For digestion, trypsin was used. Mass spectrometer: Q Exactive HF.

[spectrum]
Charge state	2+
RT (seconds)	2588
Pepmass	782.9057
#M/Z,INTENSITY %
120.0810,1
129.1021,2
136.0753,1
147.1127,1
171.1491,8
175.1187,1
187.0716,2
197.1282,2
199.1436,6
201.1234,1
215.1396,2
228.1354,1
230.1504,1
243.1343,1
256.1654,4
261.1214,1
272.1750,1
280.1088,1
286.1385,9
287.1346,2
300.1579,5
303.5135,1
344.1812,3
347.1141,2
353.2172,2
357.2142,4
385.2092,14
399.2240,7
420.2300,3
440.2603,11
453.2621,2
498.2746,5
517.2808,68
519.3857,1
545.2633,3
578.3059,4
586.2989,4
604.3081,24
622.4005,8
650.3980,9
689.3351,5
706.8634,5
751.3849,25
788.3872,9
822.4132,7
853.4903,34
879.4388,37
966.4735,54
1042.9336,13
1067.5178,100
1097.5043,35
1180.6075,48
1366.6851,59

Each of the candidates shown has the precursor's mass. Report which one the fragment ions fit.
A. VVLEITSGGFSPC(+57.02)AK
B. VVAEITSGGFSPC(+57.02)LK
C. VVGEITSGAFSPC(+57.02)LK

C fits best.

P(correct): 99%
Interpreted peaks: 147.1127 y(1) | 420.2300 y(3) | 517.2808 y(4) | 604.3081 y(5) | 751.3849 y(6) | 822.4132 y(7) | 879.4388 y(8) | 966.4735 y(9) | 1067.5178 y(10) | 1180.6075 y(11) | 1366.6851 y(13) | 199.1436 b(2) | 256.1654 b(3) | 385.2092 b(4) | 129.1021 y(1)-H2O | 586.2989 y(5)-H2O | 171.1491 a(2) | 357.2142 a(4) | 187.0716 int(GE) | 197.1282 int(IT-H2O) | 215.1396 int(IT) | 243.1343 int(EI) | 286.1385 int(VGE) | 300.1579 int(GEI) | 344.1812 int(EIT) | 399.2240 int(VGEI) | 120.0810 immonium F